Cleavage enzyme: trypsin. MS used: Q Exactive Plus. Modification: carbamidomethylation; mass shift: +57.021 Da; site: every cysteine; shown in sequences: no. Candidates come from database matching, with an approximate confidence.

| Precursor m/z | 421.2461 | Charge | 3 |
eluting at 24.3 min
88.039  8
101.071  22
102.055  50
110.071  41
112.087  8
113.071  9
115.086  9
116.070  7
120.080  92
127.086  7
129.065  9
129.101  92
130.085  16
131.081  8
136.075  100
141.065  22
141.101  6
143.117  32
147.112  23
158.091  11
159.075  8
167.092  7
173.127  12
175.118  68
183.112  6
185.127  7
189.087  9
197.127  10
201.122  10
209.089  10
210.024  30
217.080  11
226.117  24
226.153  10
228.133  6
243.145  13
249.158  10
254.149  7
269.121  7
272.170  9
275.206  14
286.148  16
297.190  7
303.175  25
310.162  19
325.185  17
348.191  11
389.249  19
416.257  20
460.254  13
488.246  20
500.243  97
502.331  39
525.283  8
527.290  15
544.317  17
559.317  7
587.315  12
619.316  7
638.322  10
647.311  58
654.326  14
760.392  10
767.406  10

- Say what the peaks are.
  [(500.243, "b4"), (120.080, "immonium F"), (129.101, "y1-H2O"), (647.311, "b5"), (502.331, "y4"), (147.112, "y1"), (389.249, "y3"), (130.085, "y1-NH3"), (275.206, "y2"), (760.392, "b6"), (112.087, "immonium R-NH3"), (88.039, "immonium D"), (619.316, "a5"), (127.086, "b2-NH3^2")]

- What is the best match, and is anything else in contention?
  LRDDFILNKK
Confidence: secure

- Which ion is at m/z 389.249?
  For m/z 389.249, the assignment is y3: the last 3 residues (NKK), charge 1+.

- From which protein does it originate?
  3-isopropylmalate dehydratase (PTTT1_LOCUS3400, A0A8J9RZE3), residues 268 to 277.

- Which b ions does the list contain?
  b4, b5 and b6.

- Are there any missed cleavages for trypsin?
  2 altogether: after R2 and K9.